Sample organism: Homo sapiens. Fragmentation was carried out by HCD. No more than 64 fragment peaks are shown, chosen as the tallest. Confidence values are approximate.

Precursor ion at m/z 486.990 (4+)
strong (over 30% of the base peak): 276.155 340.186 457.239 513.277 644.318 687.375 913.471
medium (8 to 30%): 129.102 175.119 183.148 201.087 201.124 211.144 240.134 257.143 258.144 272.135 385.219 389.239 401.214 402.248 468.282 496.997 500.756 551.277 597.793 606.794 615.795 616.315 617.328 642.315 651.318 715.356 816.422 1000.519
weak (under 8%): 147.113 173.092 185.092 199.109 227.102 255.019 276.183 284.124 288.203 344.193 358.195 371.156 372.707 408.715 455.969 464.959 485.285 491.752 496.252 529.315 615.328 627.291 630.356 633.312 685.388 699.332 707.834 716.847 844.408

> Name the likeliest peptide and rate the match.
- RDIQMAETSPEGTKPER [0.99]

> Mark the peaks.
AE-CO internal (173.092) | y1 (175.119) | SP internal (185.092) | PE-CO internal (199.109) | AE internal (201.087) | PE internal (227.102) | b4 2+ (257.143) | b2 (272.135) | PEG internal (284.124) | y6 2+ (344.193) | SPEG internal (371.156) | b3 (385.219) | y3 (401.214) | y7 2+ (408.715) | y8 2+ (457.239) | a4 (485.285) | y9-H2O 2+ (491.752) | b4-NH3 (496.252) | y9 2+ (500.756) | b4 (513.277) | y4 (529.315) | y10 2+ (551.277) | y11-H2O 2+ (606.794) | y11 2+ (615.795) | b5-NH3 (627.291) | y5 (630.356) | y12-H2O 2+ (642.315) | b5 (644.318) | y12 2+ (651.318) | y6 (687.375) | y13-H2O 2+ (707.834) | b6 (715.356) | y13 2+ (716.847) | y7 (816.422) | b7 (844.408) | y8 (913.471) | y9 (1000.519)

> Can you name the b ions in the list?
b2, b3, b4, b5, b6 and b7.

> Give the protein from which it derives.
ATPase MORC2 (MORC2, Q9Y6X9), residues 221 to 237.

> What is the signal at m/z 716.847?
The peak at m/z 716.847 is the ion y13 2+, which here means the last 13 residues (MAETSPEGTKPER), charge 2+.